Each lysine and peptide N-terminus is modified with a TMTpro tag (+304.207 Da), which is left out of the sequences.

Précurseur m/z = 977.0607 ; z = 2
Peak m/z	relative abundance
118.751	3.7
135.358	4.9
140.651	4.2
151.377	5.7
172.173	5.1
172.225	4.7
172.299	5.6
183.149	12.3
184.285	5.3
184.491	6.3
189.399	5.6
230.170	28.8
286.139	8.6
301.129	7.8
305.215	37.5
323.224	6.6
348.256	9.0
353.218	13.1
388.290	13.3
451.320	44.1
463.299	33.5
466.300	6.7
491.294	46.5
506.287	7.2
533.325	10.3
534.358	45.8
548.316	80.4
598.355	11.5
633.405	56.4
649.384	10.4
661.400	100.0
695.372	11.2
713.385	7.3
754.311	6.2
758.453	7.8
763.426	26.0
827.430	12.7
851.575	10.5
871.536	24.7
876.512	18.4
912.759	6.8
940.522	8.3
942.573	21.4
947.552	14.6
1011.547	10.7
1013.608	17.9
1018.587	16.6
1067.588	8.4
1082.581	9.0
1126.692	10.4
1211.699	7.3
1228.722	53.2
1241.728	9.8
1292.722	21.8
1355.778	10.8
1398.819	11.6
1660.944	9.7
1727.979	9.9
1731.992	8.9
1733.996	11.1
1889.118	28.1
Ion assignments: 451.320 y1, 598.355 y2, 713.385 y3, 827.430 y4, 1011.547 y6, 1082.581 y7, 1292.722 y9, 491.294 b1, 548.316 b2, 661.400 b3, 758.453 b4, 871.536 b5, 942.573 b6, 1013.608 b7, 1126.692 b8, 534.358 y2-CH4SO, 649.384 y3-CH4SO, 695.372 y3-H2O, 763.426 y4-CH4SO, 876.512 y5-CH4SO, 947.552 y6-CH4SO, 1018.587 y7-CH4SO, 1228.722 y9-CH4SO, 463.299 a1, 633.405 a3, 353.218 internal-PIAA, 466.300 internal-PIAAI, 305.215 intact tag
Best match: WGLPIAAINDM[+15.9949]K (confidence 0.99)
Mods: oxidation on M11
Chemical formula: C77[13C]14H147N17[15N]4O23S
Calculated mass: 1952.1051 Da
Precursor mass error: +0.9 ppm
Matched intensity: 72%
Bonds covered: 11 of 11
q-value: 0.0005
Measured neutral mass: 1952.107 Da
Stretches of unproven order: none

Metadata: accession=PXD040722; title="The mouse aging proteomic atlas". Sample origin: Mus musculus. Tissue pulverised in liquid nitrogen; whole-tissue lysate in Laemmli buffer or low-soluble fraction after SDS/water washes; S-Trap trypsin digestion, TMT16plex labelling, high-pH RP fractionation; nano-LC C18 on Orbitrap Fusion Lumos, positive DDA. The sample: strain: C57BL/6J; genotype: wild type; mixed in run: ages 6, 15, 24 and 30 months. Enzyme used for proteolysis: trypsin. MS used: Orbitrap Fusion Lumos.